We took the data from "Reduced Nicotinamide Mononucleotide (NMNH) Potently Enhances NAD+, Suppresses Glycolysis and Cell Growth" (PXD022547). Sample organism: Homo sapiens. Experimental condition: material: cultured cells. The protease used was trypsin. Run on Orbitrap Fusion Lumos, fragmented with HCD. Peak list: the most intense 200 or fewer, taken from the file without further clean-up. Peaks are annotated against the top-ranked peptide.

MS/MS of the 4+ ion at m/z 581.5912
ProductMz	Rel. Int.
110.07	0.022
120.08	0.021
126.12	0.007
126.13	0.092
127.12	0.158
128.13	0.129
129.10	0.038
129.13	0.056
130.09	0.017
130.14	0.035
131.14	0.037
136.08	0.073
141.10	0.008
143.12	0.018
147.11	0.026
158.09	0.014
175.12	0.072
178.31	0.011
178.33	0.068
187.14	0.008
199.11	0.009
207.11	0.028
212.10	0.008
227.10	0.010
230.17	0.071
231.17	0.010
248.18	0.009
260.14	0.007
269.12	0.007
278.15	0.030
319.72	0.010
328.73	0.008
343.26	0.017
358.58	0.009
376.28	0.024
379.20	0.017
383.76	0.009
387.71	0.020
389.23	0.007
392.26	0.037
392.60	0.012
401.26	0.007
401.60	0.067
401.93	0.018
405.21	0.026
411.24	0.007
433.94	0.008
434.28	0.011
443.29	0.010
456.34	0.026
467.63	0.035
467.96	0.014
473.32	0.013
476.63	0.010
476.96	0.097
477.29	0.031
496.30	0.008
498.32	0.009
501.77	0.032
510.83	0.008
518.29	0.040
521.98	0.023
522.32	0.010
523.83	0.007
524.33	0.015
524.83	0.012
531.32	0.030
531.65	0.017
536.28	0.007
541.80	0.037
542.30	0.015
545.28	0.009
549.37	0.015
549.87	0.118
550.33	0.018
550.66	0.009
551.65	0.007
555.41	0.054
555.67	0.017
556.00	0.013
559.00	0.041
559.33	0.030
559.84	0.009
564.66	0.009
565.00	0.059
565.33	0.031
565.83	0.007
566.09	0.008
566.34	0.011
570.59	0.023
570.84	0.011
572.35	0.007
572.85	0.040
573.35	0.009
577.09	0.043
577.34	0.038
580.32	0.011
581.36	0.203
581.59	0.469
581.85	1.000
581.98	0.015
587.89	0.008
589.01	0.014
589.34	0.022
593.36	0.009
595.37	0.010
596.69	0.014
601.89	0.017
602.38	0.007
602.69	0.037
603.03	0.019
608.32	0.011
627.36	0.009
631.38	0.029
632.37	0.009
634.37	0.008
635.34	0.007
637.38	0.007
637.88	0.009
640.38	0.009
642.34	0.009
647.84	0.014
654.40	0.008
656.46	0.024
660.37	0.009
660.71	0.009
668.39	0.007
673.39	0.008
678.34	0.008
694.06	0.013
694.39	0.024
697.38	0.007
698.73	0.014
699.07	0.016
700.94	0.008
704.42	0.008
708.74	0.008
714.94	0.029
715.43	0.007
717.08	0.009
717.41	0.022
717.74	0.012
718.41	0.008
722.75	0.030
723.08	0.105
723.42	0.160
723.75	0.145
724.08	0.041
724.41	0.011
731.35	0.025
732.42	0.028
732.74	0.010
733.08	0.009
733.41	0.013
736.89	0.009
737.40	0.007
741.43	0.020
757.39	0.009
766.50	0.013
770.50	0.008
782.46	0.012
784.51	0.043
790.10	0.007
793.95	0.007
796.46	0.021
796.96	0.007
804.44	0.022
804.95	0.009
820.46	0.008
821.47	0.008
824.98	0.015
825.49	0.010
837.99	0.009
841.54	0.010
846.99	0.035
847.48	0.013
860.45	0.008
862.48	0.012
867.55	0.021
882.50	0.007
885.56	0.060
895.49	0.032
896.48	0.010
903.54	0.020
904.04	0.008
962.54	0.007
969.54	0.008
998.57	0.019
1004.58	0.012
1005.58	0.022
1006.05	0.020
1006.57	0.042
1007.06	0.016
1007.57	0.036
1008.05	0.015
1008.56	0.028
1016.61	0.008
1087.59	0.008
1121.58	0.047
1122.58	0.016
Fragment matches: y(1) at 175.12 | y(3) at 405.21 | y(4) at 518.29 | y(5) at 631.38 | y(6) at 732.42 | y(7) at 895.49 | y(9) at 1121.58 | y(11)^2 at 804.44 | b(3)^3 at 358.58 | b(4)^2 at 601.89 | b(4)^3 at 401.60 | b(5)^3 at 433.94 | b(6)^2 at 714.94 | b(6)^3 at 476.96 | b(7)^2 at 796.46 | b(7)^3 at 531.32 | b(8)^2 at 846.99 | b(8)^3 at 565.00 | b(9)^2 at 903.54 | b(9)^3 at 602.69 | b(10)^3 at 640.38 | b(12)^3 at 717.08 | y(1)-NH3 at 158.09 | y(12)-NH3^2 at 860.45 | b(8)-H2O^2 at 837.99 | parent-H2O^4 at 577.09 | parent-NH3^4 at 577.34 | parent^4 at 581.59 | immonium Y at 136.08 | intact tag at 230.17 | tag reporter at 126.12 | tag reporter at 126.13 | tag reporter at 127.12 | tag reporter at 128.13 | tag reporter at 129.13 | tag reporter at 130.14 | tag reporter at 131.14 | intact tag M+1 at 231.17 | b(4)^3 M+1 at 401.93 | b(5)^3 M+1 at 434.28 | b(6)^3 M+1 at 477.29 | b(7)^3 M+1 at 531.65 | b(8)^3 M+1 at 565.33 | b(4)^2 M+1 at 602.38 | b(9)^3 M+1 at 603.03 | b(6)^2 M+1 at 715.43 | b(12)^3 M+1 at 717.41 | b(12)^3 M+2 at 717.74 | b(7)^2 M+1 at 796.96 | y(7) M+1 at 896.48 | b(9)^2 M+1 at 904.04 | y(9) M+1 at 1122.58
Call: (+229.16)-K(+229.16)EK(+229.16)EPEYTLLTER
Estimated confidence: very high, 99%
Modifications: a TMT 6/10/11-plex tag on the N-terminus, a TMT 6/10/11-plex tag on K1 and a TMT 6/10/11-plex tag on K3 | Calculated mass: 2322.3403 Da | Explained intensity: 36% | Cleavages seen: 10 of 12 | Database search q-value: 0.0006 | From protein: Double-stranded RNA-binding protein Staufen homolog 1 (STAU1, O95793) | Location: 299-311 | Taxon: Homo sapiens | Order not fixed by the main ion series: K1-E2, T11-E12